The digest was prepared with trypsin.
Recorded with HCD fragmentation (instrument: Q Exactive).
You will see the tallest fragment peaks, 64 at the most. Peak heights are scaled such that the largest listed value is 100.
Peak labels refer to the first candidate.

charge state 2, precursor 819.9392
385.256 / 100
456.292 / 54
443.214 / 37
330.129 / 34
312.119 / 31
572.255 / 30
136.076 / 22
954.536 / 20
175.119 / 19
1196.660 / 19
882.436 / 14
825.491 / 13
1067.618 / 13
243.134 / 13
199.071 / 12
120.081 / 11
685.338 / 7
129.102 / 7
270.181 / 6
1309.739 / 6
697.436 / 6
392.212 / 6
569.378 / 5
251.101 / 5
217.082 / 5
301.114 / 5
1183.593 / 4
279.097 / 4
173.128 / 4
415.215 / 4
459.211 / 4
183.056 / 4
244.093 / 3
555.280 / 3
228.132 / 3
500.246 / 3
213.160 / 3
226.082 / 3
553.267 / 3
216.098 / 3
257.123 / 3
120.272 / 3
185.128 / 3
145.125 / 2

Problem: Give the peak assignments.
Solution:
| m/z | ion |
|---|---|
| 175.119 | y1 +R |
| 385.256 | y3 +PL |
| 456.292 | y4 +A |
| 569.378 | y5 +L |
| 697.436 | y6 +Q |
| 825.491 | y7 +Q |
| 954.536 | y8 +E |
| 1067.618 | y9 +I |
| 1196.660 | y10 +E |
| 1309.739 | y11 +I |
| 330.129 | b3 +(ac)-ASE |
| 443.214 | b4 +I |
| 572.255 | b5 +E |
| 685.338 | b6 +I |
| 312.119 | b3-H2O |
| 415.215 | a4 |
| 185.128 | internal-LA |
| 199.071 | internal-SE-H2O |
| 217.082 | internal-SE |
| 243.134 | internal-EI |
| 257.123 | internal-QQ |

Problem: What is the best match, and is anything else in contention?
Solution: (ac)-ASEIEIEQQLAPLR
P(correct): 99%

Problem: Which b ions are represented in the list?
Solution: b3, b4, b5 and b6.

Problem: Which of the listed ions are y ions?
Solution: y1, y3, y4, y5, y6, y7, y8, y9, y10 and y11.